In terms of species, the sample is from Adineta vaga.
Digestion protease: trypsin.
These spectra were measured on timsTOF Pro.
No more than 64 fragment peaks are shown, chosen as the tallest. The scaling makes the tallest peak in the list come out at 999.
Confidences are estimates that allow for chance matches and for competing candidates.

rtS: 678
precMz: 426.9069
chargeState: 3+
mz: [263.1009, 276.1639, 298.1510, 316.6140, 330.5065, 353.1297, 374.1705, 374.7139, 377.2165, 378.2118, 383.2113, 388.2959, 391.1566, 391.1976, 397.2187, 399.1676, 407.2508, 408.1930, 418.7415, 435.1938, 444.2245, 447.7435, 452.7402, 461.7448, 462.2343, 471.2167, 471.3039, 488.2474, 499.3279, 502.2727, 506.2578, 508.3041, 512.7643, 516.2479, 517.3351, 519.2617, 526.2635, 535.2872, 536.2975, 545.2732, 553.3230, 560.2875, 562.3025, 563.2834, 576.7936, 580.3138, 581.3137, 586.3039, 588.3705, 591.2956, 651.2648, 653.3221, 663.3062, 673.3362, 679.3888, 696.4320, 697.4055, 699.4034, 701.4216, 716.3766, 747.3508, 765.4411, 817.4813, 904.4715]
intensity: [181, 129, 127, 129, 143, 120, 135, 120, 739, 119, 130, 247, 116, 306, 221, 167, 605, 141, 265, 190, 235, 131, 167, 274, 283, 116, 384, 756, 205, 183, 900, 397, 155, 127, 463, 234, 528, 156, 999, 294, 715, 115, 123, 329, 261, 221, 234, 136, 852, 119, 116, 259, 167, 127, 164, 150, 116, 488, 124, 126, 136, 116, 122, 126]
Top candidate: KFDATQAEIKK (confidence 99%)
Modified residues: none
Precursor mass error: +0.7 ppm
Intensity explained: 26%
Backbone bonds with an ion: 7 of 10
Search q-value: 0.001
Measured neutral mass: 1277.699 Da
What each peak is: 388.2959: y3, 517.3351: y4, 588.3705: y5, 817.4813: y7, 502.2727: y9²⁺, 391.1976: b3, 462.2343: b4, 563.2834: b5, 499.3279: y4-H2O, 699.4034: y6-NH3, 374.1705: b3-NH3, 444.2245: b4-H2O, 545.2732: b5-H2O, 673.3362: b6-H2O, 535.2872: a5
Probable second peptide in the scan: RIHEKEEEFETTR (4+, m/z 426.72): 377.2165: y3, 407.2508: b3, 506.2578: y4, 536.2975: b4, 653.3221: y5